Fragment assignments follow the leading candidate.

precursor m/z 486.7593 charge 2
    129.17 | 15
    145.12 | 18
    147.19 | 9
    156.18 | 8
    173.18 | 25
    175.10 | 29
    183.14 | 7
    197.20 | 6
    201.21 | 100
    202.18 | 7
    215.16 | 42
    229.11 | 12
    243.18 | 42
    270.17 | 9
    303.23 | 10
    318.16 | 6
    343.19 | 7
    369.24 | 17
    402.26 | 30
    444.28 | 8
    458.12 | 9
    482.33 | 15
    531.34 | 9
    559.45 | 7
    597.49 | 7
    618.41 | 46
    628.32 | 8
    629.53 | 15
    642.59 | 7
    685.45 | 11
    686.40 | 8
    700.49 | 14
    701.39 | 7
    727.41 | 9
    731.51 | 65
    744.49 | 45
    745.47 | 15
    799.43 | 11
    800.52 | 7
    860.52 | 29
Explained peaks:
* 173.18 = a2
* 175.10 = y1
* 183.14 = b2-H2O
* 201.21 = b2
* 343.19 = b4
* 402.26 = y3
* 458.12 = b5
Top hit: AEAADLLNR
Estimated confidence: strong, 90%
Mods: none; Formula: C40H69N13O15; Theoretical neutral mass: 971.5036 Da; Error: +0.5 ppm; Intensity explained: 28%; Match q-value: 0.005; Protein match: TPR and ankyrin repeat-containing protein 1 (TRANK1, O15050); Organism: Homo sapiens; Specificity: one end was not made by the enzyme; Order not fixed by the main ion series: A1-E2, L7-N8

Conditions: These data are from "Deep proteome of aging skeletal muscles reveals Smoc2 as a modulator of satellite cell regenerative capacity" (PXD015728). The sample was sourced from Homo sapiens. Cleaved with trypsin. Spectra from Orbitrap Fusion Lumos. The fragment scans are low resolution (about ±0.5 m/z).